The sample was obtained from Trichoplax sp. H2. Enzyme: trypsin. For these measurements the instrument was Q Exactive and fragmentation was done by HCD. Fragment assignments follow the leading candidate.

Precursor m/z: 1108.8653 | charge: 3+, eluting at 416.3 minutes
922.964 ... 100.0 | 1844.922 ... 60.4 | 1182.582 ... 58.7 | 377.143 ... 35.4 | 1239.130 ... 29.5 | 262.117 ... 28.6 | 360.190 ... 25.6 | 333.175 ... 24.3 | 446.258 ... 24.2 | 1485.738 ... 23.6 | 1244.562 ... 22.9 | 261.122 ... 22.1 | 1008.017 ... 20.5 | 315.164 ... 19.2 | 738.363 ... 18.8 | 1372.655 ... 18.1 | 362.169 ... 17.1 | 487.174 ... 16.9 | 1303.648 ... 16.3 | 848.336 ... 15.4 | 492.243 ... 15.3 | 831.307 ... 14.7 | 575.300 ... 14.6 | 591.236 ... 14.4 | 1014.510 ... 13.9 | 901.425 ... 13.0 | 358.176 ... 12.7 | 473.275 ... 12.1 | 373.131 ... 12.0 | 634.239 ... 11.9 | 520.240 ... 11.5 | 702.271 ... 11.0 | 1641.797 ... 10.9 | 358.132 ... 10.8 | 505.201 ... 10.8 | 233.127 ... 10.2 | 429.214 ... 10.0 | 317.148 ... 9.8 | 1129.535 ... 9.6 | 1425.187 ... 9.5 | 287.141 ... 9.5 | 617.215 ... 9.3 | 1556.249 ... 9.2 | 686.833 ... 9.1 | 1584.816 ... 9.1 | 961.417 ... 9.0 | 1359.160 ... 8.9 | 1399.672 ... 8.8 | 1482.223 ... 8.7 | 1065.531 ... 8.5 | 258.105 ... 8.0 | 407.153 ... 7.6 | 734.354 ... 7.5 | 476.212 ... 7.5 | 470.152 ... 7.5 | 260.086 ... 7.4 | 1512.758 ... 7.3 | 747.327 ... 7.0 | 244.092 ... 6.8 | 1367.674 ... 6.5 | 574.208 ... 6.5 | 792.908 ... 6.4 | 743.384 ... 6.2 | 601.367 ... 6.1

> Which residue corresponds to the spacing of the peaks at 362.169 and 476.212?
A difference of 114.043 is observed; it matches asparagine (N), residue mass 114.043.

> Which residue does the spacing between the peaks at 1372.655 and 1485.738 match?
Peak-to-peak difference 113.083; matches leucine or isoleucine (L/I), residue mass 113.084.

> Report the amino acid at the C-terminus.
K, that is, lysine.

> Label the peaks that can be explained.
333.175 y3, 446.258 y4, 575.300 y5, 738.363 y6, 901.425 y7, 1014.510 y8, 1129.535 y9, 1244.562 y10, 1372.655 y11, 686.833 y11^2, 1485.738 y12, 1584.816 y13, 792.908 y13^2, 1844.922 y15, 922.964 y15^2, 1008.017 y17^2, 1065.531 y18^2, 1182.582 y20^2, 1239.130 y21^2, 1303.648 y22^2, 1367.674 y23^2, 1425.187 y24^2, 362.169 b3, 476.212 b4, 591.236 b5, 848.336 b7, 961.417 b8, 315.164 y3-H2O, 1359.160 y23-NH3^2, 574.208 b5-NH3, 702.271 b6-NH3, 831.307 b7-NH3, 233.127 internal-PY-CO, 244.092 internal-DQ, 258.105 internal-QE, 260.086 internal-SDG, 261.122 internal-PY, 262.117 internal-FN, 358.132 internal-NDQ, 360.190 internal-PYV, 373.131 internal-DQE, 377.143 internal-FND, 407.153 internal-FSDG, 473.275 internal-IPYV, 487.174 internal-NDQE, 505.201 internal-FNDQ, 601.367 internal-PYVLK

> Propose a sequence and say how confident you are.
DVFNDQEIFSDGIPYVLKDDLYYEIEGK (confidence 99%)

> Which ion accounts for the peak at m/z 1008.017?
m/z 1008.017 = y17^2; the last 17 residues (GIPYVLKDDLYYEIEGK), charge 2+.

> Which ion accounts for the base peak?
m/z 922.964 represents y15^2, namely the last 15 residues (PYVLKDDLYYEIEGK), charge 2+.